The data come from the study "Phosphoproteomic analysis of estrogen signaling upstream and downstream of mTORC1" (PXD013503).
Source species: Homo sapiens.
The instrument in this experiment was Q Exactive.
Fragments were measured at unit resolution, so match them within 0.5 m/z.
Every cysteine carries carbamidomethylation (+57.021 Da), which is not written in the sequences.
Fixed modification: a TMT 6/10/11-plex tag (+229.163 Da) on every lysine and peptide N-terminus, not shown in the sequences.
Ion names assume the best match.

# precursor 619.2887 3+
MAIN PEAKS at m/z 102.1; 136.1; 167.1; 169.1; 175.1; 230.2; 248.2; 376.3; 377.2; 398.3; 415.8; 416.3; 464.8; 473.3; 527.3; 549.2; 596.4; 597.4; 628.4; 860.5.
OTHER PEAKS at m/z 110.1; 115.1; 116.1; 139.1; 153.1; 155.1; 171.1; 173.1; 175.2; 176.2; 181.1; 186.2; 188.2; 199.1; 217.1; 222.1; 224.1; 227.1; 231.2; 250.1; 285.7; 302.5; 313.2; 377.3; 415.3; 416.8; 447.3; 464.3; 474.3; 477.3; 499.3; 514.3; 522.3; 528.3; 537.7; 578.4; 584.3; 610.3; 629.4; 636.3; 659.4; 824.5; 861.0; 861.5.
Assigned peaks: 175.1 (y1 +R) | 376.3 (y3 +NS) | 473.3 (y4 +P) | 415.3 (y6^2+ +Y[+79.9663]L) | 628.4 (b3 +IER) | 398.3 (b4^2+ +S[+79.9663]) | 514.3 (b6^2+ +TM) | 636.3 (b7^2+ +Y[+79.9663]) | 610.3 (b3-H2O) | 377.2 (y3 M+1) | 474.3 (y4 M+1) | 629.4 (b3 M+1)
Proposed peptide: IERS[+79.9663]TMY[+79.9663]LPNSR (prob. 45%); IERST[+79.9663]MY[+79.9663]LPNSR (prob. 15%); IERS[+79.9663]T[+79.9663]MYLPNSR (prob. 10%)
The peaks do not settle the modification site.
Measured neutral mass: 1854.844 Da